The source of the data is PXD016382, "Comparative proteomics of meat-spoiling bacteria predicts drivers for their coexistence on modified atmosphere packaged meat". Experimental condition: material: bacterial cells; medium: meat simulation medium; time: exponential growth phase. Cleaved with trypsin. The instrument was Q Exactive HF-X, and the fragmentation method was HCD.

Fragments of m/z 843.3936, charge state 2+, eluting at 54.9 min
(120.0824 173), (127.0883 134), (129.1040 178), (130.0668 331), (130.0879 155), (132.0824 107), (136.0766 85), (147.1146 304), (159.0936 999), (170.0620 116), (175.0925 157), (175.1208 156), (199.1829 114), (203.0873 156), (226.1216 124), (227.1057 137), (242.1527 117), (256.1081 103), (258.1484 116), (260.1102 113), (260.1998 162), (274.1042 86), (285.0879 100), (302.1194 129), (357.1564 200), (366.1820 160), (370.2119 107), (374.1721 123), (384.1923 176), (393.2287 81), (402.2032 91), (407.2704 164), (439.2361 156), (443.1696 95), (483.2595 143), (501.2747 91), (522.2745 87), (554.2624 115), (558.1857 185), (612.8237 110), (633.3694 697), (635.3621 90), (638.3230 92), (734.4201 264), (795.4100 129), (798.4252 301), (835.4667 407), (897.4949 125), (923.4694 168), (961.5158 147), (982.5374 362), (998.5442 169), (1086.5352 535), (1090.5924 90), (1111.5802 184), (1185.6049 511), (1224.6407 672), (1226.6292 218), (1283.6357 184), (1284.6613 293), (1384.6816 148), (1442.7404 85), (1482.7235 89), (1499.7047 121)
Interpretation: WS[Formyl]TGDEFTTPEFIK (0.90)
Share of listed intensity explained: 38%
Bond coverage: 11 of 13
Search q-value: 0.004
Order not fixed by the main ion series: G4-D5, P10-E11
Peak assignments:
m/z 120.0824: imm F
m/z 129.1040: y(1)-18
m/z 130.0879: y(1)-17
m/z 147.1146: y(1)
m/z 159.0936: imm W
m/z 260.1998: y(2)
m/z 302.1194: b(2)
m/z 407.2704: y(3)
m/z 483.2595: y(8)-17^2
m/z 633.3694: y(5)
m/z 734.4201: y(6)
m/z 835.4667: y(7)
m/z 982.5374: y(8)
m/z 1111.5802: y(9)
m/z 1283.6357: y(11)
m/z 1384.6816: y(12)
m/z 1499.7047: y(13)